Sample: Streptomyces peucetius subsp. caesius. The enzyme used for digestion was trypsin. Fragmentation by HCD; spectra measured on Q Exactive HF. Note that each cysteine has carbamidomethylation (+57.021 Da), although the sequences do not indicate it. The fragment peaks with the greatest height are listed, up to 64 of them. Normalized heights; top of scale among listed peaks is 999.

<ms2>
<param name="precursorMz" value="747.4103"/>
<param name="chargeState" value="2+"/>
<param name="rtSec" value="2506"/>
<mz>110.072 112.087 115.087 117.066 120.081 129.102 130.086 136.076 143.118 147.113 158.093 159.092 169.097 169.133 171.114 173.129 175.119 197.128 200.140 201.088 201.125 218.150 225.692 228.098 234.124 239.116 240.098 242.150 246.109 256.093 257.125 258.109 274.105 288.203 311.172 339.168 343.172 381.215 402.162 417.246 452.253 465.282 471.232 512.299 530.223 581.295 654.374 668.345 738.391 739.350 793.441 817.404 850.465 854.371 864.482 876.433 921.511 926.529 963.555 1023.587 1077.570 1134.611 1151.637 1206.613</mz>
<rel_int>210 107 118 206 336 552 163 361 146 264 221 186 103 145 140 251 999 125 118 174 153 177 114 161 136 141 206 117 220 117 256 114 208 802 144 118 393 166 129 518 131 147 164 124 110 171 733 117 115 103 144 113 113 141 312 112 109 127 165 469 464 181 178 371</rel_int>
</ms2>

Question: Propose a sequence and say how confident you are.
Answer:
  ADRQPPLALDELR: 0.99

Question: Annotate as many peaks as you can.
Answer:
- 175.119: y1
- 288.203: y2
- 417.246: y3
- 926.529: y8
- 1023.587: y9
- 512.299: y9++
- 1151.637: y10
- 654.374: y11++
- 343.172: b3
- 471.232: b4
- 1077.570: b10
- 1206.613: b11
- 158.093: y1-NH3
- 1134.611: y10-NH3
- 112.087: immonium R-NH3

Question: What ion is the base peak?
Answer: For m/z 175.119, the assignment is y1: the last residue (R), charge 1+.